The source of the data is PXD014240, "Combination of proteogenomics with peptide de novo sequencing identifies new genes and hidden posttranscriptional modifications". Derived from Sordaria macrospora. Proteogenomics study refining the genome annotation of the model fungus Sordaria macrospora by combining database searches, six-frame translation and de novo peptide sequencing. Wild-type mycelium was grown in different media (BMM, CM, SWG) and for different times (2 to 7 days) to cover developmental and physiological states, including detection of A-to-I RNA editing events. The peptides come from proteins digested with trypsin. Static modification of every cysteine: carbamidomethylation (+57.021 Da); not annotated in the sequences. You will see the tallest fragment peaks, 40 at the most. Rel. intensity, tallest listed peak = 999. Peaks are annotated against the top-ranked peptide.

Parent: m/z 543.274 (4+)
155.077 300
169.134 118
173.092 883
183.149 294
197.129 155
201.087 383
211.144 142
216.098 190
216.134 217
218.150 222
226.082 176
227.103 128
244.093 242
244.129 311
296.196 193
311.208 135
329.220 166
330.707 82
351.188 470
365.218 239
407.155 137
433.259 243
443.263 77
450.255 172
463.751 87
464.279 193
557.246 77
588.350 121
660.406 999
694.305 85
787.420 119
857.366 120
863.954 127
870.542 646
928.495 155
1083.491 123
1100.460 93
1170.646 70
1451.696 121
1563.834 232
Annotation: 218.15: y2 +AK | 365.22: y3 +F | 660.41: y6 +PVV | 330.71: y6 2+ | 870.54: y8 +PL | 1563.83: y14 | 863.95: y15 2+ +Y | 201.09: b2 +AE | 173.09: a2 | 169.13: internal PV-CO | 183.15: internal PL-CO | 197.13: internal PV | 211.14: internal PL | 216.10: internal EN-CO | 226.08: internal EN-H2O | 244.09: internal EN | 296.20: internal PVV | 407.16: internal NEY | 443.26: internal PVVF
First choice: AENEYAAHNYHPLPVVFAK
Certainty: 99%
PTMs: none; Formula: C101H144N26O28; Calculated monoisotopic mass: 2169.0643 Da; Bond coverage: 7 of 18; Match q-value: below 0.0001; Precursor neutral mass: 2169.067 Da; Order taken from the database: A1-E2, N3-E4, A6-H11, P12-L13, P14-V16, A18-K19